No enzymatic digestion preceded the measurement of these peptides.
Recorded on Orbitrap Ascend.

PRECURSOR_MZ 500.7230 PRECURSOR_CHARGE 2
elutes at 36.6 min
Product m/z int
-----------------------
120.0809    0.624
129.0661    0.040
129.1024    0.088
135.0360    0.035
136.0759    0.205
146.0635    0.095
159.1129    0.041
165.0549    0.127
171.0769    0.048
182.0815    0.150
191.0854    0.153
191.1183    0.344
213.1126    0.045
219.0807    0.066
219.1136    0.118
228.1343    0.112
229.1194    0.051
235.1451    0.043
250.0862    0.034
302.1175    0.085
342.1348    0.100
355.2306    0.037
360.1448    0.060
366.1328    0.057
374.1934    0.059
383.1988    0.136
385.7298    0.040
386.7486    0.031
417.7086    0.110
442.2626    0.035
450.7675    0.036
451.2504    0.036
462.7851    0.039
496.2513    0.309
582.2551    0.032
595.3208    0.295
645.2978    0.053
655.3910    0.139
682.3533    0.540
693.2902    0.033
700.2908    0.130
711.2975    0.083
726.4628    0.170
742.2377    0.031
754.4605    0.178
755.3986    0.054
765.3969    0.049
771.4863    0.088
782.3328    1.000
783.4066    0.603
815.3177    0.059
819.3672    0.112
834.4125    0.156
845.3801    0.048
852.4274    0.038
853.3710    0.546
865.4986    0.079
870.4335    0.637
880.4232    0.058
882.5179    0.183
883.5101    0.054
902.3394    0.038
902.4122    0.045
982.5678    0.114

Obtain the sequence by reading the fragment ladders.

The 2+ precursor at m/z 500.7230 corresponds to a neutral mass of 999.431 Da.

y series from the C-terminal end, starting value H2O + H+ (19.018):
y1 182.0815: +163.0637 = Y
y ion 582.2551: +400.1736 = a gap of unknown composition
y ion 711.2975: +129.0424 = E
y ion 782.3328: +71.0353 = A
y ion 853.3710: +71.0382 = A
Spacing between the final y ion and MH+: 147.07 = F

b series, reading in from the N-terminus, initial value a proton (1.007):
b2 219.1136: +218.1063 = a gap that may be A + F (this step gives no order)
b ion 819.3672: +600.2536 = a gap of unknown composition
End of the b ladder to MH+ - H2O: 163.06 = Y

Combined: FAAE[400.1736 Da]Y. These steps give only the mass of each gap.

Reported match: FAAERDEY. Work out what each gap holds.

RDE weighs 400.171, for the gap of 400.1736.
Whole peptide: calculated 999.430 Da, measured 999.431.

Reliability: 0.99
What each peak is:
782.3328  y6
120.0809  Imm-F
853.3710  y7
191.1183  a2
136.0759  Imm-Y
182.0815  y1
219.1136  b2
819.3672  b7
711.2975  y5
693.2902  y5-H2O
582.2551  y4